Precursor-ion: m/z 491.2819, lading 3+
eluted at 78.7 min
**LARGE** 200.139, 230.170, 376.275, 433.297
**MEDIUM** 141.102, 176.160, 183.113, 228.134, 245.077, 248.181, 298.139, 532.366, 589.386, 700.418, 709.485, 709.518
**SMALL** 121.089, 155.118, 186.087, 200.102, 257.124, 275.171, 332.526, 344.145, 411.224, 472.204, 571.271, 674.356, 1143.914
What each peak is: 376.275 = y1 | 433.297 = y2 | 532.366 = y3 | 589.386 = y4 | 228.134 = b2 | 472.204 = b4 | 571.271 = b5 | 700.418 = y5-NH3 | 200.139 = a2 | 186.087 = int. QG | 200.102 = int. AQ | 245.077 = int. ED | 257.124 = int. AQG | 344.145 = int. EDV | 230.170 = tag ion
Top hit: NIEDVIAQGVGK(tmt) (very high)
PTMs: a TMT 6/10/11-plex tag on K12
Calculated mass: 1470.8245 Da
Explained intensity: 82%
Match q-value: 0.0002

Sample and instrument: Material from Mus musculus was analysed. Sample details: material: liver. Enzyme used for proteolysis: trypsin. Spectra were acquired on Q Exactive HF.